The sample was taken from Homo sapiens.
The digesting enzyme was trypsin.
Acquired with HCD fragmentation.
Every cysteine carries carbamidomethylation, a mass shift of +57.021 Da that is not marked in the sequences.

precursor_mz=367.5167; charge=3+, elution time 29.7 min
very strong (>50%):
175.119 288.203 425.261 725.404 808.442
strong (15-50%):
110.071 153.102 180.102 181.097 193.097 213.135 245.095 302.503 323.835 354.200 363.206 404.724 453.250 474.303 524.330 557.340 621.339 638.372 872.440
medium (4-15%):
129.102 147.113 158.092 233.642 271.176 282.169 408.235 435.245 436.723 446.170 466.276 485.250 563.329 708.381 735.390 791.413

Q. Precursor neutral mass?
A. 1099.528 Da, where the mass equals 3 times (m/z − 1.00728).

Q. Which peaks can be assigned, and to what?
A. imm. H = 110.071 | y1-NH3 = 158.092 | y1 = 175.119 | y3^2 = 213.135 | internal PM(ox) = 245.095 | y2-NH3 = 271.176 | y2 = 288.203 | y8^3 = 323.835 | y6-H2O^2 = 354.200 | y6^2 = 363.206 | y7-CH4SO^2 = 404.724 | y3-NH3 = 408.235 | y3 = 425.261 | y7^2 = 436.723 | internal PM(ox)SN = 446.170 | y8-CH4SO^2 = 453.250 | y8^2 = 485.250 | y4 = 524.330 | y5 = 638.372 | y6-NH3 = 708.381 | y6 = 725.404 | y7-CH4SO = 808.442 | y7 = 872.440

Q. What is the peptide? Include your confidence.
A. {"MPM(ox)SNVHLR": 0.98}